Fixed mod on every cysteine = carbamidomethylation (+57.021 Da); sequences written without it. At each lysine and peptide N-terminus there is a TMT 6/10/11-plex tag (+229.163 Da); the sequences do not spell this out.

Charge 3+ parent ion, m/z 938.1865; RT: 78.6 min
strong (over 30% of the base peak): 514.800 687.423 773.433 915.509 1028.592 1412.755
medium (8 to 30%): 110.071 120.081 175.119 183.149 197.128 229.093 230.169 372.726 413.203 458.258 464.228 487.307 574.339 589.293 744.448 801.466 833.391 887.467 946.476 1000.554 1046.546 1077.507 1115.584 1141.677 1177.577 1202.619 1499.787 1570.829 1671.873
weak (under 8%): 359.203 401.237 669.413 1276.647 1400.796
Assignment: SVASIGGNIITASPISDLNPVLMASR [confident, 99%]
Precursor mass error: +0.3 ppm; Bonds covered: 17 of 25; Protein's organism: Mus musculus; Observed mass: 2811.538 Da
Annotation:
| m/z | ion |
|---|---|
| 175.119 | y1 |
| 197.128 | internal-PV |
| 229.093 | internal-GGN |
| 230.169 | cleaved tag |
| 413.203 | internal-PISD |
| 464.228 | y4 |
| 487.307 | b3 |
| 574.339 | b4 |
| 669.413 | b5-H2O |
| 687.423 | b5 |
| 744.448 | b6 |
| 773.433 | y7 |
| 801.466 | b7 |
| 915.509 | b8 |
| 1000.554 | y9 |
| 1028.592 | b9 |
| 1115.584 | y10 |
| 1141.677 | b10 |
| 1202.619 | y11 |
| 1400.796 | b13 |
| 1412.755 | y13 |
| 1499.787 | y14 |
| 1570.829 | y15 |
| 1671.873 | y16 |

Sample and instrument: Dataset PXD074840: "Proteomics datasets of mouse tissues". The sample comes from Mus musculus. Conditions of this sample: strain: C57BL/6N; sex: male and female mixed in TMT set. Enzymatic digestion was performed using trypsin. MS2 spectra: HCD, acquired on Orbitrap Exploris 240.